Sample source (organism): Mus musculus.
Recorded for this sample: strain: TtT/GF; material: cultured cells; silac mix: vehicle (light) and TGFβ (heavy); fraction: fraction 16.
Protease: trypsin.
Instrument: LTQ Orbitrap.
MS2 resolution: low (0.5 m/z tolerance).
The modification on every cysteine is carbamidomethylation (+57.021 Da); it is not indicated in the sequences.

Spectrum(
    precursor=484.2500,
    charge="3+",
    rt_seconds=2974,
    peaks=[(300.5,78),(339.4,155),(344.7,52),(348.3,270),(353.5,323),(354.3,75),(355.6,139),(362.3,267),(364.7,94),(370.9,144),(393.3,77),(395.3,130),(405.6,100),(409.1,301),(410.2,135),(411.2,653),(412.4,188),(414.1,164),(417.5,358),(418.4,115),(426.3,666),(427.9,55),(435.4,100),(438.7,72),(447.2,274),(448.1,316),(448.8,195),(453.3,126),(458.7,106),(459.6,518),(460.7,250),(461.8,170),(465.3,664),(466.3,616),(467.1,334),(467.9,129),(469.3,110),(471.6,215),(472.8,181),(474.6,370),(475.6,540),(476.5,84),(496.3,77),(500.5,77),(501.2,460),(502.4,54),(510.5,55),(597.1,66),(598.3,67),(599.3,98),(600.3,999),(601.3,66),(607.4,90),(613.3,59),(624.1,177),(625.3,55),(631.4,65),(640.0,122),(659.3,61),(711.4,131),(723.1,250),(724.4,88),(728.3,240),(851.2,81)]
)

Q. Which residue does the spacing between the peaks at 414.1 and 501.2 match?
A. The peaks are 87.1 apart, matching serine (S) with residue mass 87.0.

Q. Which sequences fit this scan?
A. GDSHLNVQVSNFK[Label:13C(6)], probability 0.99

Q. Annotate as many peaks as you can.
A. 414.1 [y3 +NFK[Label:13C(6)]], 501.2 [y4 +S], 600.3 [y5 +V], 300.5 [y5(2+)], 728.3 [y6 +Q], 364.7 [y6(2+)], 471.6 [y8(2+) +NV], 640.0 [y11(2+) +SHL], 465.3 [y12(3+) +D], 624.1 [b6], 362.3 [b7(2+) +V], 851.2 [b8 +Q], 426.3 [b8(2+)], 475.6 [b9(2+) +V], 502.4 [y4+i], 601.3 [y5+i], 625.3 [b6+i]

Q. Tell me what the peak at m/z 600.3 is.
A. The m/z 600.3 peak is y5, meaning the last 5 residues (VSNFK), charge 1+.

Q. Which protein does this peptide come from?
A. Protein LYRIC (Mtdh, Q80WJ7), residues 248 to 260.